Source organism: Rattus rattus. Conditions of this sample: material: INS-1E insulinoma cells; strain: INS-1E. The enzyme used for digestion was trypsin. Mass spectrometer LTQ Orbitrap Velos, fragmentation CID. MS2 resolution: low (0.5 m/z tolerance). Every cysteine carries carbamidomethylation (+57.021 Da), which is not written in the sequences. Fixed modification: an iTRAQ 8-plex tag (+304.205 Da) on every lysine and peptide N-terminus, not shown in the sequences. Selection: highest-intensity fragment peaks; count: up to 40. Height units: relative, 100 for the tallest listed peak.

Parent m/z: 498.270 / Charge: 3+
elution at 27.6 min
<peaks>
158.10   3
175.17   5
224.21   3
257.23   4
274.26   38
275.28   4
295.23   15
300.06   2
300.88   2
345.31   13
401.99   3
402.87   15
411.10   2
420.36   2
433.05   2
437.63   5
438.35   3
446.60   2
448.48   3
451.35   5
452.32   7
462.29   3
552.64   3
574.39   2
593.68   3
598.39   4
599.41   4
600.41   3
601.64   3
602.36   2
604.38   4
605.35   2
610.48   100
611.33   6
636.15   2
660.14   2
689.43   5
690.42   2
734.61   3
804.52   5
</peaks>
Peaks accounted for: 175.17: y1+; 274.26: y2+; 295.23: y5++; 574.39: b2+; 452.32: b5++; 610.48: b8++; 257.23: y2-NH3+; 345.31: y6++ or b3++; 402.87: y7++ or b4++
Suggested sequence: RLDDVSNDVR, 99%
Modifications: only the fixed ones | Calculated mass: 1491.7948 Da | Bond coverage: 4 of 9 | Protein: Dynein, axonemal, assembly factor 5 (Dnaaf5, A0ABK0LDA6) | Location: 747-756 | Neutral mass: 1491.788 Da | Order taken from the database: R1-L2, D3-V5, S6-D8